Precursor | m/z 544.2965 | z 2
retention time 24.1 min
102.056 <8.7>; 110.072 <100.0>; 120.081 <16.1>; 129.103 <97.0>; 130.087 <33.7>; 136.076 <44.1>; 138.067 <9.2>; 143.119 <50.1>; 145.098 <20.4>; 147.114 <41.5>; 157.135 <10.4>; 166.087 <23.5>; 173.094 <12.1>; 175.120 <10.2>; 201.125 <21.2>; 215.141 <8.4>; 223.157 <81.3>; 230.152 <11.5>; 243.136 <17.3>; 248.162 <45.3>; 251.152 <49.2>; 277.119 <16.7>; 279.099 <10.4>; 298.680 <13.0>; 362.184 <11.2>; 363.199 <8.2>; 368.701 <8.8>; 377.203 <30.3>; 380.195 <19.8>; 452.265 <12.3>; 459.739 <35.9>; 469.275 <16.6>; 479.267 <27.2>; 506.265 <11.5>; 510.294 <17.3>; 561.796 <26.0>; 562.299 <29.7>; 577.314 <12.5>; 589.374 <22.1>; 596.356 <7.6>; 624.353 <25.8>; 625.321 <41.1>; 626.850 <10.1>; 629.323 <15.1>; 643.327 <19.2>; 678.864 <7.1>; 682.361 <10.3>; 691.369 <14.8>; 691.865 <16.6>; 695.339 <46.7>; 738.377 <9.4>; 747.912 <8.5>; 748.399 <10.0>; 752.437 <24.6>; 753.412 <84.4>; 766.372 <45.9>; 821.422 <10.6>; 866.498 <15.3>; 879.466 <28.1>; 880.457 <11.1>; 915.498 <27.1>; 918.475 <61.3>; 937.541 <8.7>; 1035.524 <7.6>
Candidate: TAYYSTLLR
Conf.: 90%
Mods: none | Elemental formula: C50H78N12O15 | Monoisotopic mass: 1086.5710 Da | Intensity explained: 10% | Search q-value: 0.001 | Source protein: Pre-ATP-grasp domain protein (DEACI_0285, A0A8S0VYG1) | Species: Acididesulfobacillus acetoxydans | Precursor neutral mass: 1086.578 Da | Order taken from the database: T1-A2, S5-L8
Matched peaks: 136.076 immonium Y | 145.098 a2 | 173.094 b2 | 175.120 y1 | 589.374 y5 | 752.437 y6 | 915.498 y7
Probably co-isolated: HIEVTDALKDYVTK/3 at m/z 544.63, with 147.114 y1 | 248.162 y2 | 251.152 b2 | 380.195 b3 | 479.267 b4 | 510.294 y4 | 625.321 y5 | 695.339 b6 | 879.466 b8 | 937.541 y8

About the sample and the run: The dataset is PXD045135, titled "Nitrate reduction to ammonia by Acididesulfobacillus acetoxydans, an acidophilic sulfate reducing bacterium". The sample is from Acididesulfobacillus acetoxydans. The sample: strain: DSM 29876; material: cells; medium: anoxic basal medium with glycerol and yeast extract; time: mid-exponential phase; treatment: nitrate as electron acceptor (20 mM nitrate). Enzyme used for proteolysis: trypsin. The peptide ions were fragmented by HCD; the mass spectrometer was Orbitrap Exploris 480.